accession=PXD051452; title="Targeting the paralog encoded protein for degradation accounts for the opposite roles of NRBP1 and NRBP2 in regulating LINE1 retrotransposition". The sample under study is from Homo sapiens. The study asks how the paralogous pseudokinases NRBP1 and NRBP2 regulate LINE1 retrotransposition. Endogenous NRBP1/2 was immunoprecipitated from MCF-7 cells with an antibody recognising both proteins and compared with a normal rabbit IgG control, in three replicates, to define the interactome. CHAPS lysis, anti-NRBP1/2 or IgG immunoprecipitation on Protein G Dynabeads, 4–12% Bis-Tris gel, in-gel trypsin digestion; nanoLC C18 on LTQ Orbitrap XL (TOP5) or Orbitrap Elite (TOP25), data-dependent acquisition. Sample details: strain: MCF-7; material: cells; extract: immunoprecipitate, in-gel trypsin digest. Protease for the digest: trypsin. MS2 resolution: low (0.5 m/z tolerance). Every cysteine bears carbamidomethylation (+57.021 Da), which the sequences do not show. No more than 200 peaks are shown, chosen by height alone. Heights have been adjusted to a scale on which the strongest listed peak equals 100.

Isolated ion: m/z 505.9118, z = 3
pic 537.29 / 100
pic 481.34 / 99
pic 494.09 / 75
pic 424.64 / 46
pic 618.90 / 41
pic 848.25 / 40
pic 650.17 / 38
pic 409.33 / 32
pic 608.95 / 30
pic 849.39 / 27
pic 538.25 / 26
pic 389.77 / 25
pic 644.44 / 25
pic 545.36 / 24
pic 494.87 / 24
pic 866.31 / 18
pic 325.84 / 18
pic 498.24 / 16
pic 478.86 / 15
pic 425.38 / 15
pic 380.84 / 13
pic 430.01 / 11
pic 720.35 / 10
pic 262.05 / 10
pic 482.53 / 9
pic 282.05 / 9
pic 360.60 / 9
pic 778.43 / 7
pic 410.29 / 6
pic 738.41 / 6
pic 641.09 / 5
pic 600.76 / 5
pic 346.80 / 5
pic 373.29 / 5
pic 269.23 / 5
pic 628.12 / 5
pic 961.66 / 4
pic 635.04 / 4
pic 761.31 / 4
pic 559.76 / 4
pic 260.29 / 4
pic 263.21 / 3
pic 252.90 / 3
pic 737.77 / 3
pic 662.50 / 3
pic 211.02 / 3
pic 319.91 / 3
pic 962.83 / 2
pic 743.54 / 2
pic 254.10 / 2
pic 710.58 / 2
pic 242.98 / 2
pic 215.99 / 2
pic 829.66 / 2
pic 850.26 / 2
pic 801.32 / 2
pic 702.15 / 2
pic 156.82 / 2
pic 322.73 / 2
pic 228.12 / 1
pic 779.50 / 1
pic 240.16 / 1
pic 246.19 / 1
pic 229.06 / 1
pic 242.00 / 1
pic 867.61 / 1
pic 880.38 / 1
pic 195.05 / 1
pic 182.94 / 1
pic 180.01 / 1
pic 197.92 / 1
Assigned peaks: 262.05 (y2 +SR), 409.33 (y3 +M[+15.9949]), 537.29 (y4 +Q), 269.23 (y4²⁺), 650.17 (y5 +L), 325.84 (y5²⁺), 778.43 (y6 +Q), 389.77 (y6²⁺), 608.95 (y10²⁺), 644.44 (y11²⁺ +A), 430.01 (y11³⁺), 494.09 (b5), 738.41 (b7 +TE[+14.0157]), 866.31 (b8 +Q), 380.84 (y6-H2O²⁺), 211.02 (b2-H2O), 282.05 (b3-H2O), 360.60 (b7-H2O²⁺), 424.64 (b8-H2O²⁺), 481.34 (b9-H2O²⁺), 545.36 (b10-H2O²⁺), 618.90 (b11-H2O²⁺), 410.29 (y3 M+1), 538.25 (y4 M+1), 779.50 (y6 M+1)
Top hit: EVAGHTE[+14.0157]QLQM[+15.9949]SR (90%)
Intensity explained: 73% | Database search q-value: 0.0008 | Source protein: Keratin, type I cytoskeletal 19 (KRT19, P08727) | Protein's organism: Homo sapiens | Stretches of unproven order: E1-V2, G4-H5, T6-E7, S12-R13